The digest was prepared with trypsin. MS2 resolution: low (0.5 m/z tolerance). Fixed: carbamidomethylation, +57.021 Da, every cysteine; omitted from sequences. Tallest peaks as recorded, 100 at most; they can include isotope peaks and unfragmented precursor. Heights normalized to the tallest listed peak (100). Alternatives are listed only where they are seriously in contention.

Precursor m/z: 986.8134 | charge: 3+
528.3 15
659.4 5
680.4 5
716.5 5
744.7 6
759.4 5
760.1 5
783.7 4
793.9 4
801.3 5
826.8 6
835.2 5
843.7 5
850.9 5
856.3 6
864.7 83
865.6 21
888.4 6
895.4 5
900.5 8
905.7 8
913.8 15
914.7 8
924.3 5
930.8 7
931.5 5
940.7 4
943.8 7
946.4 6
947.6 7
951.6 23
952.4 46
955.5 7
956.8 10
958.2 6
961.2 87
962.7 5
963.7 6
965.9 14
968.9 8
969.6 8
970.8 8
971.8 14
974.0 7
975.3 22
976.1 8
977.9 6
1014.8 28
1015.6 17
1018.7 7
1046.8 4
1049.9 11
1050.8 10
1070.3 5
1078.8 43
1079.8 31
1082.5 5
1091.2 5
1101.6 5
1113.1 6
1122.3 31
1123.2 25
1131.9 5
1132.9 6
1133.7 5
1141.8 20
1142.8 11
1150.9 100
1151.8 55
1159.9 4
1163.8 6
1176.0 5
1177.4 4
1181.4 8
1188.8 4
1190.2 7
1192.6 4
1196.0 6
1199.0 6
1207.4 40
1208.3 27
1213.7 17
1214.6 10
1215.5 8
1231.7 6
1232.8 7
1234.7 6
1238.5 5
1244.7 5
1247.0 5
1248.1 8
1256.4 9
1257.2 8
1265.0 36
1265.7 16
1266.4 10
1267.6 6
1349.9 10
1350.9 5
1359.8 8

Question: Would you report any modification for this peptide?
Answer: Yes, report oxidation on M24.

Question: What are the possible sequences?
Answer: EMGLDLGSGASNVPINFTKDEINM(ox)YVK, very strong

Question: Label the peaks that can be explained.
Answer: 864.7 y14^2; 913.8 y15^2; 970.8 y16^2; 1014.8 y17^2; 1049.9 y18^2; 1078.8 y19^2; 1122.3 y20^2; 1150.9 y21^2; 1207.4 y22^2; 1265.0 y23^2; 1349.9 y25^2; 659.4 b6; 931.5 b10; 1231.7 b13; 528.3 b5-H2O; 1256.4 y10 or y23-NH3^2

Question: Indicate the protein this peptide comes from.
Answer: glycerol-3-phosphate dehydrogenase (CGI_10005907, K1PW39), residues 398 to 424.